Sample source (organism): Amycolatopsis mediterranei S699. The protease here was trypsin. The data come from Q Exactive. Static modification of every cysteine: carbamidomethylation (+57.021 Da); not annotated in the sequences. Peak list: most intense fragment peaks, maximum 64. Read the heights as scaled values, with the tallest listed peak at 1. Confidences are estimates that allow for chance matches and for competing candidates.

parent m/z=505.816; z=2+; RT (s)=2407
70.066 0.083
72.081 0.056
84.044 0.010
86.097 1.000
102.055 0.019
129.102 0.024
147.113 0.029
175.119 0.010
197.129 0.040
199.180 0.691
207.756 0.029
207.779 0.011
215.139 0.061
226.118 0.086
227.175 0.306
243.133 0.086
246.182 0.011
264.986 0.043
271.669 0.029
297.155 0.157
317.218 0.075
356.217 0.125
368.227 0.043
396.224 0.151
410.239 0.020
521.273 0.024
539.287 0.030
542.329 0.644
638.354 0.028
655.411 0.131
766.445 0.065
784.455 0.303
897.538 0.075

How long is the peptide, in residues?
Length: 9 residues.

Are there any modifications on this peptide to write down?
No, none.

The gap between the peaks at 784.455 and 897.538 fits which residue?
The observed gap, 113.083, agrees with the residue mass of leucine or isoleucine (L/I), 113.084.

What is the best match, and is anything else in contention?
LLEIPQAVK
Estimated confidence: firm

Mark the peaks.
P immonium 70.066 | V immonium 72.081 | E-H2O immonium 84.044 | L/I immonium 86.097 | E immonium 102.055 | y1-H2O 129.102 | y1 147.113 | a2 199.180 | internal-LE-CO 215.139 | internal-PQ 226.118 | b2 227.175 | internal-LE 243.133 | y2 246.182 | y5^2 271.669 | internal-PQA 297.155 | y3 317.218 | b3 356.217 | internal-PQAV 396.224 | internal-IPQA 410.239 | y5 542.329 | y6 655.411 | y7-H2O 766.445 | y7 784.455 | y8 897.538

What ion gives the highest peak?
Assignment for m/z 86.097: L/I immonium, i.e. the immonium ion of leucine or isoleucine.

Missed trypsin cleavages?
No missed sites.

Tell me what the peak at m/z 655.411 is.
You are looking at y6 at m/z 655.411, which corresponds to the last 6 residues (IPQAVK), charge 1+.